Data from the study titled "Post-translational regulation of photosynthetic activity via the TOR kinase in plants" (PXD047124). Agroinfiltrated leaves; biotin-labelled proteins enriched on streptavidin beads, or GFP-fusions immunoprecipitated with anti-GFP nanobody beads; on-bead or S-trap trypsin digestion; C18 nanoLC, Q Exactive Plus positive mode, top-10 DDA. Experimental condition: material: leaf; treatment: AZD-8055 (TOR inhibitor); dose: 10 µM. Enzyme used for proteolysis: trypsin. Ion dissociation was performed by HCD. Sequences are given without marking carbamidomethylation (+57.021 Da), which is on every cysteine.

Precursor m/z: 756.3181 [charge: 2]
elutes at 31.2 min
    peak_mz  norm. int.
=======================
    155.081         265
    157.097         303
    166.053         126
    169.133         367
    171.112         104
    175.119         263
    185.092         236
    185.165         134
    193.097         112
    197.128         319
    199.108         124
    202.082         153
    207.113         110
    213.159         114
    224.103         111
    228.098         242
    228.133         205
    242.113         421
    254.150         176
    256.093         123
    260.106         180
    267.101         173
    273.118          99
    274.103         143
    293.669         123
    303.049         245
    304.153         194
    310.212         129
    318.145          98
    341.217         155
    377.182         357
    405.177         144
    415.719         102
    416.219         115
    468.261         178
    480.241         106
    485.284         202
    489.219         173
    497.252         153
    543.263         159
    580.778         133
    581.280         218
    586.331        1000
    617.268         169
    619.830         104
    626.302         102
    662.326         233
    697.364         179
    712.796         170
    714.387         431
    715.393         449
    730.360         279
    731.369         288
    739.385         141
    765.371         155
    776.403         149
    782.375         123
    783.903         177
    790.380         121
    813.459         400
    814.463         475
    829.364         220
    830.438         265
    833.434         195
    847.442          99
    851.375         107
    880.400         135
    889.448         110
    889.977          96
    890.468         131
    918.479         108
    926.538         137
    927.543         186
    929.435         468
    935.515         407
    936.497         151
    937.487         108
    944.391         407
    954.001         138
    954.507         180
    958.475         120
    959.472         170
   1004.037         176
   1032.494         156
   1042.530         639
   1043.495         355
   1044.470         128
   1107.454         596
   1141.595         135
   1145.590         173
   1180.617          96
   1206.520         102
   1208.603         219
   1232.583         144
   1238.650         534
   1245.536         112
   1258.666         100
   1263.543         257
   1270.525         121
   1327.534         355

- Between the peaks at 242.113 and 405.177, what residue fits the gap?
  The gap equals 163.064 and corresponds to tyrosine (Y), which has a residue mass of 163.063.

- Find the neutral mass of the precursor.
  The value is 1510.622 Da, the product of (m/z − 1.00728) and 2.

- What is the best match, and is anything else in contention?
  SPGYYDGRYWTM[Oxidation] (confident)

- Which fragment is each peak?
  166.053 [y1] | 267.101 [y2] | 829.364 [y6] | 944.391 [y7] | 1107.454 [y8] | 1270.525 [y9] | 1327.534 [y10] | 712.796 [y11^2+] | 185.092 [b2] | 242.113 [b3] | 405.177 [b4] | 1245.536 [b10] | 765.371 [y6-CH4SO] | 1206.520 [y9-CH4SO] | 1263.543 [y10-CH4SO] | 224.103 [b3-H2O] | 157.097 [a2] | 377.182 [a4]

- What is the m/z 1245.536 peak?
  It is b10 at m/z 1245.536: the first 10 residues (SPGYYDGRYW), charge 1+.